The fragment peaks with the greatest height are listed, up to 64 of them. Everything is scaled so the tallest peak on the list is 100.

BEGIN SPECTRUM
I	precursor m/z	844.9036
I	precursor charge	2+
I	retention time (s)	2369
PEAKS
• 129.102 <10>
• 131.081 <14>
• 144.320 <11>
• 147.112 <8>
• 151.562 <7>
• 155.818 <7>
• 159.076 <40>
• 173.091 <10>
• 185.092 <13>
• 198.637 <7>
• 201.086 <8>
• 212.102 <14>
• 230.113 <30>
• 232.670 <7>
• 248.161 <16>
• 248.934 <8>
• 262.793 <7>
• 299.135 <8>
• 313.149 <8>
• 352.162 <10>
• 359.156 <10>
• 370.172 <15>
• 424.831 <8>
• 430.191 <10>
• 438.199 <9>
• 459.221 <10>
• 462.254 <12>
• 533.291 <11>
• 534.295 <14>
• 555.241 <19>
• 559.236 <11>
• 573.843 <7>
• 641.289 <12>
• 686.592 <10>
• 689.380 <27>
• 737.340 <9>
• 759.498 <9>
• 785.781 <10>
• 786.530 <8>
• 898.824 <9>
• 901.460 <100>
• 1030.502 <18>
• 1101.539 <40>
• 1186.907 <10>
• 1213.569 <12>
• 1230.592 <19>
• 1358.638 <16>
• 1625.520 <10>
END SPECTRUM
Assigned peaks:
129.102 y1-H2O
131.081 a2
147.112 y1
159.076 b2
212.102 b3-H2O
230.113 b3
299.135 b4-H2O
370.172 b5-H2O
459.221 b6
462.254 y4
641.289 b8-H2O
1030.502 y10
1213.569 y12-NH3
1230.592 y12
Sequence: SAASAAAEPPASESEVSK
Reliability: 90%
Precursor error: +1.5 ppm | Share of listed intensity explained: 32% | Protein: RING-type domain-containing protein (scaf11, A0A671VV26) | Species: Sparus aurata | Precursor neutral mass: 1687.793 Da | Cleavage: one end was not made by the enzyme | Residues the ladder does not order: S1-A2, S4-A6, A7-E8, P9-S14, E15-S17

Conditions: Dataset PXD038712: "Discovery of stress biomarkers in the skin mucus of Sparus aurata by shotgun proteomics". This sample is of Sparus aurata origin. The sample: material: skin mucus; treatment: hypoxia. Proteolytic enzyme: trypsin. The data come from Q Exactive.